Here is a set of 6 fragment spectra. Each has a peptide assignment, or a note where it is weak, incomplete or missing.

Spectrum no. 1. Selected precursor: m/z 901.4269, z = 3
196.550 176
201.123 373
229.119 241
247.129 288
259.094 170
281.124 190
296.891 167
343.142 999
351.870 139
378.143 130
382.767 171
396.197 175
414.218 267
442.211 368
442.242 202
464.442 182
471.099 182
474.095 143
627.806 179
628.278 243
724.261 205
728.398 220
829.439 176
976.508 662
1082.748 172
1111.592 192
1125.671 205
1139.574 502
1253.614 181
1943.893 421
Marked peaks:
247.129	y2 +DL
728.398	b6
829.439	b7 +T
976.508	b8 +F
1139.574	b9 +Y
1253.614	b10 +N
1943.893	b16
229.119	y2-H2O
343.142	internal PMN
442.211	internal PMNV
628.278	internal PMNVAD
Suggested sequence: TLRDIETFYNTTVEEMPMNVADL
Match probability: 0.90
Precursor error: -1.0 ppm
Protein: RNA helicase (LOC115589498, A0A671XIM0)

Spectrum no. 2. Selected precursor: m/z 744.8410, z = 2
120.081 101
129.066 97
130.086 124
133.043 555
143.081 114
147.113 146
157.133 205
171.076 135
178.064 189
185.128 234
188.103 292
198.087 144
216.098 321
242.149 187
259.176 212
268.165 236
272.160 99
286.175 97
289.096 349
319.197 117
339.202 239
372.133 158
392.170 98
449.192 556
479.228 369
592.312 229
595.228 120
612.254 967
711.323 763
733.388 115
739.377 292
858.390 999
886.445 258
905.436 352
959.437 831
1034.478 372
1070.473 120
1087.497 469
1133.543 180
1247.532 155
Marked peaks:
147.113	y1 +K
319.197	y3 +TA
479.228	y4 +C(+57.02)
592.312	y5 +L
739.377	y6 +F
886.445	y7 +F
216.098	b2 +NT
130.086	y1-NH3
198.087	b2-H2O
188.103	a2
120.081	Imm-F
133.043	Imm-C(cam)
Suggested sequence: NTN(+0.98)GSQFFLC(+57.02)TAK
Match probability: 0.98
Precursor error: -2.7 ppm
Protein: Peptidyl-prolyl cis-trans isomerase (LOC115592637, A0A671YJV0)

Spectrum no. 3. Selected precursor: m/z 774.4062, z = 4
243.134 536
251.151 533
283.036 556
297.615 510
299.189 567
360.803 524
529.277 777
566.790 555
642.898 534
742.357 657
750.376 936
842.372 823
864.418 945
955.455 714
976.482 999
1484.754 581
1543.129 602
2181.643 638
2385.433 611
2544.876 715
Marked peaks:
842.372	y9
955.455	y10 +I
251.151	b2 +HI
750.376	b7
864.418	b8 +N
529.277	internal PAFNV
Suggested sequence: HIADLAENPEVILPVPAFNVIN(+0.98)GGSHAGNK
Match probability: 0.45
Could also be: HIADLAENPEVILPVPAFNVINGGSHAGN(+0.98)K, probability 0.05
These differ only in where the modification sits.

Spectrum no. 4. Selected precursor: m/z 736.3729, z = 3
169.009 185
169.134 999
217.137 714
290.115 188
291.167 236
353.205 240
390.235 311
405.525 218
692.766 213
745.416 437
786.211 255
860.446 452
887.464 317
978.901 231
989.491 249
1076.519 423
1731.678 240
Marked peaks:
291.167	y3 +SGK
390.235	y4 +V
745.416	y8
860.446	y9 +N(+0.98)
989.491	y10 +E
1076.519	y11 +S
217.137	a2
Suggested sequence: LMPATNKFEVSEN(+0.98)GNLAVSGK
Match probability: 0.90
Precursor error: +1.3 ppm
Protein: Fatty acid synthase (FASN, A0A671VFH0)

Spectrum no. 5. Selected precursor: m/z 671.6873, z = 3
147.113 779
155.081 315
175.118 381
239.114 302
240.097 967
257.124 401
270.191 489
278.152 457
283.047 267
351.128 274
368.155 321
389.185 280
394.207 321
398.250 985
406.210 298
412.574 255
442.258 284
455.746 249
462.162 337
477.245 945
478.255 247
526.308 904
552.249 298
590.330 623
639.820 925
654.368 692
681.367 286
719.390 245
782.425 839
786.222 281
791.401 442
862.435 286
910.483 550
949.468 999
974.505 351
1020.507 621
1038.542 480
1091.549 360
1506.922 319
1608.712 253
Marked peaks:
147.113	y1 +K
278.152	y2 +M
406.210	y3 +Q
477.245	y4 +A
590.330	y5 +L
974.505	y8 +QQQ
270.191	b2 +RL
398.250	b3 +Q
526.308	b4 +Q
654.368	b5 +Q
782.425	b6 +Q
910.483	b7 +Q
455.746	b7 2+
1038.542	b8 +Q
389.185	y3-NH3
257.124	internal QQ
Suggested sequence: RLQQQQQQQQQLAQMK with an M+1 precursor
Match probability: 0.99
Protein: GRB10 interacting GYF protein 2 (GIGYF2, A0A671Z0I3)

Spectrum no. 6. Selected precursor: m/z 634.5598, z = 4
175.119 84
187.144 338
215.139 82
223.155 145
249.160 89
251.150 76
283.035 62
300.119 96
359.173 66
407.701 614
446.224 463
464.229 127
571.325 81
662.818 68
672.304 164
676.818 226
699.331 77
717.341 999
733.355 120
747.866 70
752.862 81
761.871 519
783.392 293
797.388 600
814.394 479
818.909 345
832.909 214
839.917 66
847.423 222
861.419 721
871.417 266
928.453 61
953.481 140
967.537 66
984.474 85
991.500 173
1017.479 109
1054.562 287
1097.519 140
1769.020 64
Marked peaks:
446.224	y4
717.341	y7 +P(+15.99)GT
359.173	y7 2+
814.394	y8 +P
407.701	y8 2+
871.417	y9 +G
672.304	b7
676.818	b14 2+
733.355	b15 2+ +L
761.871	b16 2+ +G
797.388	b17 2+ +A
832.909	b18 2+ +A
861.419	b19 2+ +G
699.331	y7-H2O
752.862	b16-H2O 2+
300.119	internal P(+15.99)GE
Suggested sequence: GNRGETGPAGRP(+15.99)GELGAAGPP(+15.99)GTP(+15.99)GEK
Match probability: 0.35

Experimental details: The sample originates from Sparus aurata. The peptides come from proteins digested with trypsin. Data acquired on Q Exactive.